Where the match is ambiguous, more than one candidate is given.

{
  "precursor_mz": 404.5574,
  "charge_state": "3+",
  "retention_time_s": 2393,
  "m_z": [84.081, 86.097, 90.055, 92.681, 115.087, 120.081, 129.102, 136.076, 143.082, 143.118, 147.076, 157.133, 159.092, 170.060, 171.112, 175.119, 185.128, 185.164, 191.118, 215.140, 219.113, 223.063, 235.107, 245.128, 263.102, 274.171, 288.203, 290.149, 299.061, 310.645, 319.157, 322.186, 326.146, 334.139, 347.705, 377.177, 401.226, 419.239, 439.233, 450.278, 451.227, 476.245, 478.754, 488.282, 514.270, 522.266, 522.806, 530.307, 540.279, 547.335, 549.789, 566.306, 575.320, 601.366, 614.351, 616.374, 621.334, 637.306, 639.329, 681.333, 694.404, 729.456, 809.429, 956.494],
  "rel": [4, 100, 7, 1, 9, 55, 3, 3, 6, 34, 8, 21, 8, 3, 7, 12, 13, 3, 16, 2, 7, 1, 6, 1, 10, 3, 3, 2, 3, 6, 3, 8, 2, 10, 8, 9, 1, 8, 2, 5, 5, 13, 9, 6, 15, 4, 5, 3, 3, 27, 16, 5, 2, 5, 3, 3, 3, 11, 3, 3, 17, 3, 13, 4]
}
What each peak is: y3 = 450.278 | y4 = 547.335 | y4^2 = 274.171 | y5 = 694.404 | y5^2 = 347.705 | y6 = 809.429 | y7 = 956.494 | y7^2 = 478.754 | y8^2 = 514.270 | y9^2 = 549.789 | b2 = 185.128 | y1-H2O = 129.102 | y4-NH3 = 530.307 | a2 = 157.133 | int AA-CO = 115.087 | int AA = 143.082 | int AF-CO = 191.118 | int AF = 219.113 | int FD-CO = 235.107 | int FP = 245.128 | int FD = 263.102 | int AAF = 290.149 | int AFD = 334.139 | int PFR = 401.226 | imm. K-NH3 = 84.081 | imm. L/I = 86.097 | imm. F = 120.081
Rank 1: LAAFDFPFRK, probability 0.99
Modified residues: none
Precursor error: +0.4 ppm
Intensity explained: 65%
Bond coverage: 7 of 9
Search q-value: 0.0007
Precursor neutral mass: 1210.650 Da
Termini: one end was not made by the enzyme
Residues the ladder does not order: F8-K10

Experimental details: Sample details: method: data-dependent acquisition. The peptides result from digestion with trypsin. Fragmentation type: HCD.